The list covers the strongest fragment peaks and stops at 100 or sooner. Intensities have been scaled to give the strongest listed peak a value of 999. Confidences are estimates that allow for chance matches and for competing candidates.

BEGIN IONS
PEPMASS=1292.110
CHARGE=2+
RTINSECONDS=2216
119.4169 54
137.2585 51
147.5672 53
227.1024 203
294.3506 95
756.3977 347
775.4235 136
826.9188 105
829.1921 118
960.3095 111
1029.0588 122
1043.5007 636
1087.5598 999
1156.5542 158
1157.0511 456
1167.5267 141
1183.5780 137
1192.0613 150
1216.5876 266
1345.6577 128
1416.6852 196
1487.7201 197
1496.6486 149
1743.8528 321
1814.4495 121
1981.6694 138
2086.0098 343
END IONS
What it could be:
#1 AEAPEPSSAGAQAAEEPSGAGSEELIK | fairly high, 90%
Modified residues: none | Chemical formula: C107H171N29O45 | Intensity explained: 68% | Backbone bonds with an ion: 10 of 26 | Taxon: Homo sapiens | Observed mass: 2582.205 Da
Interpreted peaks: {"internal PE": 227.1024, "y(7)": 775.4235, "y(22)^2": 1043.5007, "y(11)": 1087.5598, "y(24)^2": 1156.5542, "b(13)": 1167.5267, "y(25)^2": 1192.0613, "y(12)": 1216.5876, "y(13)": 1345.6577, "y(14)": 1416.6852, "y(15)": 1487.7201, "b(16)": 1496.6486, "y(18)": 1743.8528, "y(22)": 2086.0098}

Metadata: Species of origin: Homo sapiens. Fragmentation used: HCD.